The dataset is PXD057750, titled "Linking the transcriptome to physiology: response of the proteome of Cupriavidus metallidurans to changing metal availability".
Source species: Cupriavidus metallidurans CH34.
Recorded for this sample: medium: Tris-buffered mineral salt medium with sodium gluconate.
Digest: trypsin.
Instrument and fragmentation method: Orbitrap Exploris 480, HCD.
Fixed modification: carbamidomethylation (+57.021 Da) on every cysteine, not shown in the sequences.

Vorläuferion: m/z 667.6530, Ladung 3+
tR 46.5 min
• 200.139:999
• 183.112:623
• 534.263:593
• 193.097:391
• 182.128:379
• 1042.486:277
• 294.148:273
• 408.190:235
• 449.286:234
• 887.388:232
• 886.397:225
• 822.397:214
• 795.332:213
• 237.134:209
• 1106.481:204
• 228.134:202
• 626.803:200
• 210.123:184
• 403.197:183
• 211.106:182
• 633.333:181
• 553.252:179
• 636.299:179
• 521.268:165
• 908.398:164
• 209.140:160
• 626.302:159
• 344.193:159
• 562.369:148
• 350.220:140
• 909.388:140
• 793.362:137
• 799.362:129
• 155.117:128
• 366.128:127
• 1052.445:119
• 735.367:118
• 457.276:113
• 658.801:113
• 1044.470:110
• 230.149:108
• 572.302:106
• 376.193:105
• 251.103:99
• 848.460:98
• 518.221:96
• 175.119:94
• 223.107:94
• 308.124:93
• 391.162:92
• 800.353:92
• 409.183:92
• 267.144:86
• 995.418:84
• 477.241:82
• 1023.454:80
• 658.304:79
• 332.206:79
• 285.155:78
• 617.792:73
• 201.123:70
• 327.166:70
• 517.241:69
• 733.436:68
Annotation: 175.119 = y1+ +R, 376.193 = y3+ +SN, 477.241 = y4+ +T, 534.263 = y5+ +G, 633.333 = y6+ +V, 793.362 = y7+ +C, 908.398 = y8+ +D, 995.418 = y9+ +S, 1052.445 = y10+ +G, 237.134 = b2+ +HV, 350.220 = b3+ +I, 449.286 = b4+ +V, 562.369 = b5+ +I, 733.436 = b8+ +GGG, 848.460 = b9+ +D, 517.241 = y5-NH3+, 332.206 = b3-H2O+, 209.140 = a2+
Ranking:
* HVIVIGGGDTGSDCVGTSNR | 99%
Molecular formula: C80H133N27O31S | Precursor error: -0.5 ppm | Explained intensity: 25% | Cleavages seen: 15 of 19 | Source protein: Glutamate synthase, 4Fe-4S protein, small subunit (gltD, Q1LI92) | Observed mass: 1999.937 Da
Another precursor seems to contribute: QVGYSYDINM(ox)K/2 at m/z 667.31, with 228.134 = b2+, 285.155 = b3+, 294.148 = y2+, 408.190 = y3+, 636.299 = y5+, 799.362 = y6+, 886.397 = y7+, 1106.481 = y9+